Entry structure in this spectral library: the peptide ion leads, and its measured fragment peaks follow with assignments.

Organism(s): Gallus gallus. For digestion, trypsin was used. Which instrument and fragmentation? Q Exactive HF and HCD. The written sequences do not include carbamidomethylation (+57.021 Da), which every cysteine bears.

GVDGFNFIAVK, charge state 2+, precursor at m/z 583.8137
120.069[0.020]
120.081[0.616] imm F
129.067[0.018]
129.102[1.000] a2
130.087[0.100] y1-NH3
136.075[0.048]
143.118[0.022]
147.113[0.177] y1
157.097[0.150] b2
183.149[0.056]
211.144[0.079]
226.119[0.060]
228.634[0.047]
246.182[0.039] y2
260.197[0.021]
262.119[0.024] internal FN
270.193[0.030]
272.123[0.024] b3
317.220[0.067] y3
320.123[0.017] internal DGF
324.230[0.056]
355.161[0.059]
373.281[0.022]
430.305[0.017] y4
434.168[0.022] internal DGFN
453.295[0.024]
481.290[0.106]
502.231[0.045]
581.233[0.019]
600.364[0.028]
628.355[0.058]
650.347[0.022]
691.412[0.035] y6
747.403[0.081]
838.490[0.029] y7
937.565[0.028]
1010.518[0.054] y9
1011.533[0.031]
1022.665[0.025]
1050.648[0.047]
Estimated confidence: near certain, 99%

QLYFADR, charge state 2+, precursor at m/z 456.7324
120.081[0.372] imm F
129.066[0.080]
129.102[0.134]
130.086[0.062]
136.076[1.000] imm Y
141.066[0.045]
147.112[0.093]
157.133[0.023]
158.092[0.056] y1-NH3
169.133[0.051]
171.076[0.015]
171.149[0.020]
173.129[0.022]
175.119[0.375] y1
196.144[0.386]
196.167[0.018]
197.128[0.251]
199.181[0.068]
207.114[0.040]
214.155[0.223] a2
216.098[0.039]
224.139[0.142] b2-H2O
225.122[0.022] b2-NH3
227.176[0.025]
228.628[0.018]
242.150[0.050] b2
244.166[0.039]
273.121[0.047] y2-NH3
283.144[0.100] internal YF-CO
290.149[0.039] y2
311.141[0.021] internal YF
315.204[0.023]
344.157[0.029] y3-NH3
361.183[0.210] y3
387.202[0.020] b3-H2O
491.223[0.016] y4-NH3
508.252[0.274] y4
654.290[0.017] y5-NH3
671.315[0.302] y5
784.408[0.044]
Estimated confidence: near certain, 99%

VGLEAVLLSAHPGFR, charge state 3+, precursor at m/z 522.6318
120.081[1.000] imm F
129.102[0.361] a2
130.065[0.096]
130.086[0.127]
136.076[0.725]
143.118[0.391]
147.113[0.239]
157.097[0.123] b2
159.092[0.121]
169.097[0.127]
169.134[0.092]
171.077[0.112]
171.113[0.292]
173.129[0.376]
175.119[0.274] y1
183.149[0.237]
185.165[0.193]
199.181[0.309]
201.087[0.149]
201.124[0.237]
211.144[0.182]
213.160[0.115]
215.140[0.154]
217.136[0.108]
227.176[0.144]
233.165[0.090]
243.134[0.135]
249.160[0.142]
277.155[0.175]
288.202[0.094]
300.156[0.195] internal GLE
357.252[0.110]
371.190[0.094] internal GLEA
476.263[0.342] y4
613.318[0.116] y5
684.358[0.118] y6
771.390[0.378] y7
819.397[0.119]
884.474[0.290] y8
997.559[0.189] y9
Estimated confidence: near certain, 99%

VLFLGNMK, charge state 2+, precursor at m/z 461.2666
120.081[0.546] imm F
129.102[0.217] y1-H2O
130.086[0.117] y1-NH3
136.076[0.911]
143.118[0.249]
147.113[0.253] y1
159.092[0.033]
171.113[0.053]
173.128[0.126]
175.119[0.086]
185.165[0.359] a2
187.145[0.041]
193.097[1.000]
199.180[0.066]
200.139[0.035]
201.123[0.062]
213.160[0.132] b2
215.139[0.031]
221.092[0.124]
227.176[0.037]
229.118[0.078]
233.165[0.075]
235.146[0.031]
260.197[0.183]
261.159[0.045]
278.155[0.028] y2
328.187[0.181]
342.201[0.074]
359.028[0.029]
361.198[0.102]
413.275[0.029]
441.271[0.054]
449.216[0.059] y4
486.368[0.065]
562.300[0.066] y5
601.390[0.105]
700.458[0.117]
709.371[0.104] y6
752.340[0.055]
823.458[0.034]
Estimated confidence: near certain, 99%

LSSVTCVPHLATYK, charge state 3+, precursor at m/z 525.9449
120.081[0.144]
125.107[0.067]
129.102[0.276] y1-H2O
130.086[0.106] y1-NH3
136.076[1.000] imm Y
143.118[0.073]
145.097[0.122] internal AT-CO
147.113[0.172] y1
155.118[0.068]
157.133[0.109] internal LA-CO
159.092[0.185]
159.113[0.350] internal SV-CO
171.113[0.101]
173.092[0.087] internal AT
173.128[0.372] a2
175.119[0.158]
183.113[0.102] b2-H2O
185.129[0.118] internal LA
185.164[0.075]
187.108[0.138] internal SV
191.082[0.086]
201.123[0.258] b2
232.112[0.074]
235.119[0.160] internal PH
237.124[0.077]
256.129[0.088]
262.086[0.170] internal TC
270.145[0.170] b3-H2O
288.204[0.116]
318.145[0.085]
322.154[0.067]
482.261[0.072] y4
531.289[0.459]
595.351[0.080]
717.368[0.422]
753.409[0.074]
829.458[0.487] y7
880.433[0.187]
928.523[0.065] y8
1189.610[0.075] y10
Estimated confidence: near certain, 99%